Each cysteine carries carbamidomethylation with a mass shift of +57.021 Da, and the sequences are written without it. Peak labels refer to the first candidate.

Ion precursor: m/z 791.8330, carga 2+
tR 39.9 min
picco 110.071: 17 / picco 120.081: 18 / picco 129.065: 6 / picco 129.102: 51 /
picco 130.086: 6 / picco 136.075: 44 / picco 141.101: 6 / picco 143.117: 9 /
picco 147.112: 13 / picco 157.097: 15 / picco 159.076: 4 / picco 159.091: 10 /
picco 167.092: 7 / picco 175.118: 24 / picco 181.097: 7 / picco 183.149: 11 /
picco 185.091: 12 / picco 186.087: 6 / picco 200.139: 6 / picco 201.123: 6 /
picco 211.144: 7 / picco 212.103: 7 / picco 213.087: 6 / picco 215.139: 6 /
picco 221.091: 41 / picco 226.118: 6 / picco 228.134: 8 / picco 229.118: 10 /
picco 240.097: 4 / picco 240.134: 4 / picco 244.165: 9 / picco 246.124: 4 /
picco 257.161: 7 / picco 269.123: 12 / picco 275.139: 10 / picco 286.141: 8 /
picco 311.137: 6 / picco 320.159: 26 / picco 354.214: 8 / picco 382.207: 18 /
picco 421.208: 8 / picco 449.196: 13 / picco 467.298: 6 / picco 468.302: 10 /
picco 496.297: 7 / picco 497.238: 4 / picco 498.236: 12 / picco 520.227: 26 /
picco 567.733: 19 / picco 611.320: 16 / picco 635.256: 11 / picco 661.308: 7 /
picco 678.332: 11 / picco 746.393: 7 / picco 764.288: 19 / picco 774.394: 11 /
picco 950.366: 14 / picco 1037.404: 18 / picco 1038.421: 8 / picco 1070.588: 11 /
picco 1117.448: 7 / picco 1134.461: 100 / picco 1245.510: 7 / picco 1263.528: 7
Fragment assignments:
129.102 → internal GV-CO
136.075 → immonium Y
157.097 → internal GV
159.091 → immonium W
175.118 → y1
185.091 → internal PS
201.123 → internal VE-CO
221.091 → b2
229.118 → internal VE
286.141 → internal GVE
320.159 → b3
421.208 → a4
449.196 → b4
520.227 → y4
567.733 → y9^2+
635.256 → y5
764.288 → y6
950.366 → y7
1037.404 → y8
1117.448 → y9-NH3
1134.461 → b10
1245.510 → y10-H2O
Call: YGVEPSWEDACNR, secure, 99%
Modified residues: only the fixed ones
Molecular formula: C67H95N19O24S
Monoisotopic mass: 1581.6518 Da
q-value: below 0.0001
Protein's organism: Phaeodactylum tricornutum

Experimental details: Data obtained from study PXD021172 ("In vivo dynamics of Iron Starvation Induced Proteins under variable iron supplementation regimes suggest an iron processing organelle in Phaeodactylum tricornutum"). Origin (species): Phaeodactylum tricornutum. Sample conditions: material: cells. The sample was digested using trypsin. Recorded on Q Exactive Plus.